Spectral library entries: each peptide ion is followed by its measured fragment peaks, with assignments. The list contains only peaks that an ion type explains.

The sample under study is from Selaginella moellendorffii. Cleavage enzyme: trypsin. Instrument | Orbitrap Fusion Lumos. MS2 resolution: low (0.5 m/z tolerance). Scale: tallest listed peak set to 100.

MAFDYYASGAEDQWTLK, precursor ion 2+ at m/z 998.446
361.4 7 y3
547.5 13 y4
628.5 10 b5
675.5 11 y5
790.6 34 y6
862.5 35 b7
863.5 14 b7 M+1
901.6 9 y7-H2O
919.7 47 y7
920.7 23 y7 M+1
931.6 14 b8-H2O
932.6 9 b8-H2O M+1
949.5 23 b8
950.6 13 b8 M+1
990.7 20 y8
1047.7 78 y9
1048.7 50 y9 M+1
1059.7 9 b10-H2O
1077.6 19 b10
1078.6 15 b10 M+1
1134.7 100 y10
1135.8 70 y10 M+1
1187.8 9 y11-H2O
1188.8 12 b11-H2O or y11-NH3
1205.8 79 y11
1206.8 68 y11 M+1
1321.9 8 b12
1322.8 8 b12 M+1
1351.9 8 y12-NH3
1368.9 45 y12
1369.9 43 y12 M+1
1449.9 9 b13
1531.9 13 y13
1533.0 11 y13 M+1
1636.0 9 b14
1850.1 9 b16
1851.2 8 b16 M+1
Confidence: 0.99